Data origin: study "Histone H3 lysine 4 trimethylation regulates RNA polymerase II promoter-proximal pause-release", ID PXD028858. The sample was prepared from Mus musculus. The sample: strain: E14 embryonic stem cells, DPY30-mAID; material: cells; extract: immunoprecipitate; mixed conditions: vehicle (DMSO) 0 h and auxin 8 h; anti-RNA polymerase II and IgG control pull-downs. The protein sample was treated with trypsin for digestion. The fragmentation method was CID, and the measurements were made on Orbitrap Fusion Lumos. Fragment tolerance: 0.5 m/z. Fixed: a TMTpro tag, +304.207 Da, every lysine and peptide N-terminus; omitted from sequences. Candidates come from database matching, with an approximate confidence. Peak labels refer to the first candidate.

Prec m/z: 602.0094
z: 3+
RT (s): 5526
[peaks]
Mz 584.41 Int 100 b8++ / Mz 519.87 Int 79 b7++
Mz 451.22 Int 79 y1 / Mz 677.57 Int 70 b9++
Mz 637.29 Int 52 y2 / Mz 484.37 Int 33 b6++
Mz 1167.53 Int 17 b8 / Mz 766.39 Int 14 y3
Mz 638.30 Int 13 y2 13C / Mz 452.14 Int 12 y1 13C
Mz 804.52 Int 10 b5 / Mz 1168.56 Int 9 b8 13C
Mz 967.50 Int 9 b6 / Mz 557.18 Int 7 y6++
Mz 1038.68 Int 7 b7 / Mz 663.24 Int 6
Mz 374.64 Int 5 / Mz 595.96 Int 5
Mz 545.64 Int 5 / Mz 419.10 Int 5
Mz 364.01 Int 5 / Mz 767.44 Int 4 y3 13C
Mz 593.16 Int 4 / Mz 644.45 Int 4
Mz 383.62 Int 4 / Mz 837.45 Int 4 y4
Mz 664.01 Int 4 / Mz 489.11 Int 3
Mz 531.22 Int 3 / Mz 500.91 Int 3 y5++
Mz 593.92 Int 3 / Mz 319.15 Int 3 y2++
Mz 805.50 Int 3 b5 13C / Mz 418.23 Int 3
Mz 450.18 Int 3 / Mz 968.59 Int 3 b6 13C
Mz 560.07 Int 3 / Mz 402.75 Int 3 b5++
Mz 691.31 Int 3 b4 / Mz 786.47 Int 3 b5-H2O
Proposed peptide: SGLELYAEWK (very strong)
Mods: only the fixed ones; Theoretical neutral mass: 1803.0064 Da; Mass error: -0.0 ppm; Matched intensity: 89%; Cleavages seen: 6 of 9; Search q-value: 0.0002; Taxon: Mus musculus; Measured neutral mass: 1803.006 Da